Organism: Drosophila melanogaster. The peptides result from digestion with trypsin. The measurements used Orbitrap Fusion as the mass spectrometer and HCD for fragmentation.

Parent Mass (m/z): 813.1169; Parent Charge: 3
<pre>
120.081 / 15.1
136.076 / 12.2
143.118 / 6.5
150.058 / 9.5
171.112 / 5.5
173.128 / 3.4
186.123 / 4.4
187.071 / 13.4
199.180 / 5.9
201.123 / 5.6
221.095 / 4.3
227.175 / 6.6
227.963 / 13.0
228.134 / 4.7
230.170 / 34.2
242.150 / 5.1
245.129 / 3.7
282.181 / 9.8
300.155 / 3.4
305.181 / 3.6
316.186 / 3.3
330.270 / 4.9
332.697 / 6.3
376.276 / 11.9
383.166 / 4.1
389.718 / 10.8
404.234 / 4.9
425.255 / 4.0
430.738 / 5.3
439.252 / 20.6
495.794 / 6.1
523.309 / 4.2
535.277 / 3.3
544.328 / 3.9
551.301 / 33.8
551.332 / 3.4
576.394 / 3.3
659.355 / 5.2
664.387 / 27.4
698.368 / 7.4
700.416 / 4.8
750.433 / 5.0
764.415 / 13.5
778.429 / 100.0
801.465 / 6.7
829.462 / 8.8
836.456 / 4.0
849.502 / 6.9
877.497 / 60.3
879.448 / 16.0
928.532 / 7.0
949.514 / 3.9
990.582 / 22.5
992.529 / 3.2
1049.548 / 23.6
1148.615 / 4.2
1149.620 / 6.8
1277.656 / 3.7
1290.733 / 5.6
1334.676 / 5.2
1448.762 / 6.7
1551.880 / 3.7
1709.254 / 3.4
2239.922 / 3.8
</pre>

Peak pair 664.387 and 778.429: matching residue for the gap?
Delta = 114.042; match: asparagine (N) (residue mass 114.043).

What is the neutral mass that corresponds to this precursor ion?
That works out to 2436.329 Da: (m/z − 1.00728) × 3.

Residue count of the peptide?
Peptide length = 19 residues.

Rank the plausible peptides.
(+229.16)-SSFLNVLLGEVGIDK(+229.16)GEAM
How sure: 0.99
Runners-up: none found

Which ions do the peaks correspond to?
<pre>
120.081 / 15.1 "imm. F"
136.076 / 12.2 "unassigned"
143.118 / 6.5 "int. LG-CO"
150.058 / 9.5 "y1"
171.112 / 5.5 "int. LG"
173.128 / 3.4 "unassigned"
186.123 / 4.4 "unassigned"
187.071 / 13.4 "int. GE"
199.180 / 5.9 "int. LL-CO"
201.123 / 5.6 "unassigned"
221.095 / 4.3 "y2"
227.175 / 6.6 "int. LL"
227.963 / 13.0 "unassigned"
228.134 / 4.7 "int. LN"
230.170 / 34.2 "intact tag"
242.150 / 5.1 "unassigned"
245.129 / 3.7 "unassigned"
282.181 / 9.8 "unassigned"
300.155 / 3.4 "int. LGE"
305.181 / 3.6 "unassigned"
316.186 / 3.3 "unassigned"
330.270 / 4.9 "unassigned"
332.697 / 6.3 "unassigned"
376.276 / 11.9 "unassigned"
383.166 / 4.1 "unassigned"
389.718 / 10.8 "unassigned"
404.234 / 4.9 "b2"
425.255 / 4.0 "unassigned"
430.738 / 5.3 "unassigned"
439.252 / 20.6 "unassigned"
495.794 / 6.1 "unassigned"
523.309 / 4.2 "a3"
535.277 / 3.3 "unassigned"
544.328 / 3.9 "int. K(+229.16)GE"
551.301 / 33.8 "b3"
551.332 / 3.4 "unassigned"
576.394 / 3.3 "unassigned"
659.355 / 5.2 "int. DK(+229.16)GE"
664.387 / 27.4 "b4"
698.368 / 7.4 "unassigned"
700.416 / 4.8 "unassigned"
750.433 / 5.0 "a5"
764.415 / 13.5 "y5"
778.429 / 100.0 "b5"
801.465 / 6.7 "unassigned"
829.462 / 8.8 "unassigned"
836.456 / 4.0 "unassigned"
849.502 / 6.9 "a6"
877.497 / 60.3 "b6"
879.448 / 16.0 "y6"
928.532 / 7.0 "unassigned"
949.514 / 3.9 "unassigned"
990.582 / 22.5 "b7"
992.529 / 3.2 "y7"
1049.548 / 23.6 "y8"
1148.615 / 4.2 "y9"
1149.620 / 6.8 "unassigned"
1277.656 / 3.7 "y10"
1290.733 / 5.6 "unassigned"
1334.676 / 5.2 "y11"
1448.762 / 6.7 "unassigned"
1551.880 / 3.7 "unassigned"
1709.254 / 3.4 "unassigned"
2239.922 / 3.8 "unassigned"
</pre>

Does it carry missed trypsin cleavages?
Missed cleavages: 1; C-terminal to K15.

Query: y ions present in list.
y1, y2, y5, y6, y7, y8, y9, y10 and y11.

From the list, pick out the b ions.
b2, b3, b4, b5, b6 and b7.

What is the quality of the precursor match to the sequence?
Taking 813.1186 as the calculated m/z, the error equals -2.1 ppm.